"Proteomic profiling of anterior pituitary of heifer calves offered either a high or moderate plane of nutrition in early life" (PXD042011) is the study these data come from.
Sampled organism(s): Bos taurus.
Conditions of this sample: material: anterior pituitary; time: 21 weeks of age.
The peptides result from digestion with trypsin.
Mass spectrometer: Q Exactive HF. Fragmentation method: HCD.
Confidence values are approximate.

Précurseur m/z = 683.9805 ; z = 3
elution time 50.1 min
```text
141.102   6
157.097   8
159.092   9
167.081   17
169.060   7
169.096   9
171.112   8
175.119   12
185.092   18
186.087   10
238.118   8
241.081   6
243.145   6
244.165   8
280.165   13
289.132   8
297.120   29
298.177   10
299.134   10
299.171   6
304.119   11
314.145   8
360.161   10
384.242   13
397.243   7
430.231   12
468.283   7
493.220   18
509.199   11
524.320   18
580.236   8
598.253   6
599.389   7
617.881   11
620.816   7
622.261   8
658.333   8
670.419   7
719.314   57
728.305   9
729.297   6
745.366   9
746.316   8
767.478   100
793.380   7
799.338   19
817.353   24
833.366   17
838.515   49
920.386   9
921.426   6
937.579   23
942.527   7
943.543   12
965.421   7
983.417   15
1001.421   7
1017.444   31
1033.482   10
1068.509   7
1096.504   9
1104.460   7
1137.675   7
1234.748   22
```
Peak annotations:
- imm(W), 159.092
- y1, 175.119
- internal LSP-H2O, 280.165
- b2, 289.132
- internal LSP, 298.177
- internal PSN, 299.134
- y6++, 360.161
- y4, 493.220
- y5, 622.261
- internal PGFWGL, 658.333
- y6, 719.314
- b7, 833.366
- y8, 920.386
- y9, 1017.444
- b9, 1033.482
- y10, 1104.460
Proposed peptide: C[+57.0215]KPGFWGLSPSNPEGC[+57.0215]TR (0.99)
Modified residues: carbamidomethylation on C1 and carbamidomethylation on C16 | Chemical formula: C88H132N26O27S2 | Precursor mass error: +0.0 ppm | Matched intensity: 27% | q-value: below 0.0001 | Source protein: Laminin subunit alpha-5 (LAMA5, A0A3Q1MA79) | Position in protein: 753-770 | Residues whose order the peaks leave open: C1-K2, P3-G7, S11-N12, G15-T17
Likely also present: QGQETAMAPSLVAPALNKPK (3+), giving b2 186.087, y2 244.165, b3 314.145, y5 599.389, b7 746.316, y7 767.478, b8 817.353, y8 838.515, y9 937.579, y12 1234.748